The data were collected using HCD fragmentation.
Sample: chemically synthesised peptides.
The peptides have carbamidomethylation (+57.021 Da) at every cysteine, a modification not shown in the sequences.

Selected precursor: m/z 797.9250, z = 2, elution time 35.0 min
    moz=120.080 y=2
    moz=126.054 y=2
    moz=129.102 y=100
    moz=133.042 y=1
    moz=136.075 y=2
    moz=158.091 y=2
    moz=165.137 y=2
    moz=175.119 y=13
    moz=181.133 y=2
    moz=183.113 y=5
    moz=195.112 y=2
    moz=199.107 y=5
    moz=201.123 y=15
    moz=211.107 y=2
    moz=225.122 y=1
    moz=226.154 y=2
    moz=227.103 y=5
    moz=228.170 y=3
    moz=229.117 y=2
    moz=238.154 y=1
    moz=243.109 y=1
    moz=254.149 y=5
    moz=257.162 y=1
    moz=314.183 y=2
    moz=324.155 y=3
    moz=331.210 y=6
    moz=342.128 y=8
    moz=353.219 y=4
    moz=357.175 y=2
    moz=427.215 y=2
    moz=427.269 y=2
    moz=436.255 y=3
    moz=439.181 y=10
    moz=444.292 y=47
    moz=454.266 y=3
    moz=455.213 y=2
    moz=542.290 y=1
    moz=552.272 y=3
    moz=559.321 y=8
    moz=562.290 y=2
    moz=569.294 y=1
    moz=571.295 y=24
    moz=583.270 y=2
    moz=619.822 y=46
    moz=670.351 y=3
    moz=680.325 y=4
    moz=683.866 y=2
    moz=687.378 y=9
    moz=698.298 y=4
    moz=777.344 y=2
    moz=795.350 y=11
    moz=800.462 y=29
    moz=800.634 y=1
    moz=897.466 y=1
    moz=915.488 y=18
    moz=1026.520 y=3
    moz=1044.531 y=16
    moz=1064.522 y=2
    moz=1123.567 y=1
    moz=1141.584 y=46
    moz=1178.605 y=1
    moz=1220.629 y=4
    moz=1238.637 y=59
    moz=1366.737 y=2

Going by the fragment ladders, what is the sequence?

Precursor (2+) at m/z 797.9250: neutral mass 1593.835 Da.

y series read C-terminus first; origin at water plus a proton (19.018):
y1 175.119: +156.101 = R
y ion 331.210: +156.091 = a gap that could be R, or G + V
y ion 444.292: +113.082 = L/I
y ion 559.321: +115.029 = D
y ion 687.378: +128.057 = Q
y ion 800.462: +113.084 = L/I
y ion 915.488: +115.026 = D
y ion 1044.531: +129.043 = E
y ion 1141.584: +97.053 = P
y ion 1238.637: +97.053 = P
y ion 1366.737: +128.100 = K
Step from the last y ion to MH+: 228.11 = a gap that could be D + L/I, or E + V, or M + P, or N + N

b ladder from the N-terminus, baseline proton = 1.007:
b2 229.117: +228.110 = a gap that could be D + L/I, or E + V, or M + P
b4 454.266: +225.149 = a gap that could be K + P

Result: (228.110 Da)KPPEDLQDL(156.091 Da)R, incomplete where a mass is shown. I and L are not distinguished.

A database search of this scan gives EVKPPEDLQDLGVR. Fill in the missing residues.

228.110: EV, 228.111 by calculation
156.091: GV, 156.090 by calculation
Calculated mass 1593.836 Da; observed 1593.835 Da.

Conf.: almost certain, 99%
Explained peaks: y1-NH3 at 158.091 | y1 at 175.119 | internal-PP at 195.112 | internal-PE-CO at 199.107 | a2 at 201.123 | b2-H2O at 211.107 | internal-KP at 226.154 | internal-PE at 227.103 | internal-VK at 228.170 | b2 at 229.117 | y2-NH3 at 257.162 | y3-NH3 at 314.183 | internal-PPE at 324.155 | y3 at 331.210 | internal-PED at 342.128 | internal-DLQ at 357.175 | y4-NH3 at 427.269 | b4-H2O at 436.255 | internal-PPED at 439.181 | y4 at 444.292 | b4 at 454.266 | internal-PEDL at 455.213 | y5-NH3 at 542.290 | y5 at 559.321 | y10-H2O^2+ at 562.290 | y10^2+ at 571.295 | internal-PEDLQ at 583.270 | y11^2+ at 619.822 | y6-NH3 at 670.351 | internal-PPEDLQ at 680.325 | y12^2+ at 683.866 | y6 at 687.378 | internal-PEDLQD at 698.298 | y7 at 800.462 | y8 at 915.488 | y9-H2O at 1026.520 | y9 at 1044.531 | y10-H2O at 1123.567 | y10 at 1141.584 | y11-H2O at 1220.629 | y11 at 1238.637 | y12 at 1366.737